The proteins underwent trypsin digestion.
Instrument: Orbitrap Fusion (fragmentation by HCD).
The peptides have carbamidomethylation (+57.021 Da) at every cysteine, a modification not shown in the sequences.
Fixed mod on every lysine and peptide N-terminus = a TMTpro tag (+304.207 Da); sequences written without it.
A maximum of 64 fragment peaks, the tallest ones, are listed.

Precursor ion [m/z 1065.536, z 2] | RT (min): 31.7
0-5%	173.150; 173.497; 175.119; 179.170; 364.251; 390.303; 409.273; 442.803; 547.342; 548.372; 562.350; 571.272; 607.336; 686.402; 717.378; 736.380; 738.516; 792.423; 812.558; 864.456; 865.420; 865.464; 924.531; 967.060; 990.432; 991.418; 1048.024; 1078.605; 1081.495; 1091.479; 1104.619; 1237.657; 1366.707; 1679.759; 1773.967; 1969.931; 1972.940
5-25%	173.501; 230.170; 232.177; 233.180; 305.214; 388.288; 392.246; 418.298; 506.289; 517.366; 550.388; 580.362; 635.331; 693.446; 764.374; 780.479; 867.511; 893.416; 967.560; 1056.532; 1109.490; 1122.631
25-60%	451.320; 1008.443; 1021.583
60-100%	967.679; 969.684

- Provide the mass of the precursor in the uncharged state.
  (m/z − 1.00728) × 2 = 2129.057 Da.

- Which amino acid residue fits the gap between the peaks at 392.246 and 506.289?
  The gap is 114.043, which matches asparagine (N), residue mass 114.043.

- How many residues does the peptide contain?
  It has 14 residues.

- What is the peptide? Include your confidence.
    SNEEEDTPGSSLEK 0.99

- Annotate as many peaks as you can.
  451.32 y1 | 580.36 y2 | 693.45 y3 | 780.48 y4 | 867.51 y5 | 924.53 y6 | 1021.58 y7 | 1122.63 y8 | 1237.66 y9 | 1366.71 y10 | 392.25 b1 | 506.29 b2 | 635.33 b3 | 764.37 b4 | 893.42 b5 | 1008.44 b6 | 1109.49 b7 | 1679.76 b13 | 562.35 y2-H2O | 1104.62 y8-H2O | 990.43 b6-H2O | 991.42 b6-NH3 | 1091.48 b7-H2O | 364.25 a1 | 607.34 a3 | 736.38 a4 | 865.42 a5 | 1081.50 a7 | 1056.53 precursor-H2O^2 | 571.27 internal PGSSLE | 305.21 cleaved tag